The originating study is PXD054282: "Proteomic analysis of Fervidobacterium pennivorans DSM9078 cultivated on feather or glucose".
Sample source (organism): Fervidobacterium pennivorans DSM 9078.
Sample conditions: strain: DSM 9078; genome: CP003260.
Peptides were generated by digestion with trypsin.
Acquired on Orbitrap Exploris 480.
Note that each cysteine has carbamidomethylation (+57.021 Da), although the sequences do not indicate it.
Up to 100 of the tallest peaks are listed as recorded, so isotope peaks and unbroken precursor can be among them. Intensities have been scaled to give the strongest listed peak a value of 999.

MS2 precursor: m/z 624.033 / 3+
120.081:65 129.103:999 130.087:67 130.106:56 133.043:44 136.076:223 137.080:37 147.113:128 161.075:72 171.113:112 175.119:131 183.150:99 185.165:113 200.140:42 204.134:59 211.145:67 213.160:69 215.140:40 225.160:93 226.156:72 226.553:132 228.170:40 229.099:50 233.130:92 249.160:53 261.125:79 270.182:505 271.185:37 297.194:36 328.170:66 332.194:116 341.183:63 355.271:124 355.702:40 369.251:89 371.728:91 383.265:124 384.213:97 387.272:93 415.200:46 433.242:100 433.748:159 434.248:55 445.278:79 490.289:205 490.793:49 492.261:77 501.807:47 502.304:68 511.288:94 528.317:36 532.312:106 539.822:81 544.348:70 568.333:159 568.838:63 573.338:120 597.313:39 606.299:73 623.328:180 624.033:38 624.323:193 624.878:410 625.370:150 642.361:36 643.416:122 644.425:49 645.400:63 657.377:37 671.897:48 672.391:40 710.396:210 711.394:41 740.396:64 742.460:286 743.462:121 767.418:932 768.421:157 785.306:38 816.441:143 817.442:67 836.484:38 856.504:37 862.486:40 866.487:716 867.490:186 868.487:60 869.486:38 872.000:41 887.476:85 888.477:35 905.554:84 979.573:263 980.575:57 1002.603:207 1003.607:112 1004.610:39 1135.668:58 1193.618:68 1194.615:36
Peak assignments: 129.103 [y1-H2O], 130.087 [y1-NH3], 130.106 [y1-H2O M+1], 136.076 [Y immonium], 137.080 [Y immonium M+1], 147.113 [y1], 200.140 [b2], 332.194 [y4], 445.278 [y5], 501.807 [y10++], 511.288 [b5-NH3], 528.317 [b5], 544.348 [y6], 624.033 [precursor+++], 643.416 [y7], 644.425 [y7 M+1], 671.897 [y13++], 740.396 [b7], 862.486 [b17++], 905.554 [y9], 1002.603 [y10], 1003.607 [y10 M+1], 1004.610 [y10 M+2]
Top candidate: KATLNPDKPYVVVLGGAK
Assignment confidence: very high, 99%
Also possible: none in contention
Formula: C86H144N22O24
Calculated mass: 1869.0724 Da
Share of listed intensity explained: 24%
Bonds covered: 10 of 17
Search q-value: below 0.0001
Protein match: Phosphoglycerate kinase (pgk, H9UA74)
Species: Fervidobacterium pennivorans
Neutral mass: 1869.077 Da
Peptide ends: one end was not made by the enzyme
Residues whose order the peaks leave open: K1-A2, T3-N5, P6-D7, Y10-V11, G15-A17